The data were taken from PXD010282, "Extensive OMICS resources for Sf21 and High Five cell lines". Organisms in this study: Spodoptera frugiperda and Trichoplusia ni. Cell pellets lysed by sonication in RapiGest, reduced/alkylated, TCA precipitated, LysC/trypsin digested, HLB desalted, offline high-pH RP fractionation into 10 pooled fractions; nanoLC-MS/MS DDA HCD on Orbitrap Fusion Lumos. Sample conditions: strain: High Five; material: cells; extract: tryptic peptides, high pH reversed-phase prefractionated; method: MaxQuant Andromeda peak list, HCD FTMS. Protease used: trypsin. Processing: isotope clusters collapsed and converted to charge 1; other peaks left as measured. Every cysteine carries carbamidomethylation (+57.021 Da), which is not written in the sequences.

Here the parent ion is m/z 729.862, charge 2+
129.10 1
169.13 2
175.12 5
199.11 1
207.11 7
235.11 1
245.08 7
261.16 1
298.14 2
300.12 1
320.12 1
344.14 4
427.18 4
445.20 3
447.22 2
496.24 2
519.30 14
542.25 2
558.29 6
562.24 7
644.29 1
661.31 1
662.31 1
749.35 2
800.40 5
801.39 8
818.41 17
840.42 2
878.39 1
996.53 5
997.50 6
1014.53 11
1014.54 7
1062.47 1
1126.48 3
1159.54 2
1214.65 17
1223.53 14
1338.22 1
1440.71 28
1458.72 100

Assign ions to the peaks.
- y1+ +R, 175.12
- y4+ +STR, 519.30
- y7+ +PSD, 818.41
- y9+ +PV, 1014.53
- y10++ +T, 558.29
- y11+ +V, 1214.65
- b2+ +ED, 245.08
- b3+ +V, 344.14
- b4+ +T, 445.20
- b5+ +P, 542.25
- y7-H2O+, 800.40
- y7-NH3+, 801.39
- y9-H2O+, 996.53
- y9-NH3+, 997.50
- b4-H2O+, 427.18
- precursor+, 1458.72
- int. PSD, 300.12
- int. PVPSD, 496.24

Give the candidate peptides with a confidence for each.
EDVTPVPSDSTRR
Reliability: 99%

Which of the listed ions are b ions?
b2, b3, b4 and b5.

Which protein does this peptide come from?
Ribosomal protein S14 (LOC118268445, Q962R5, Spodoptera frugiperda), residues 130 to 142 (not unique: other genes encoding it, 1).

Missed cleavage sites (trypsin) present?
1 left uncut: after R12.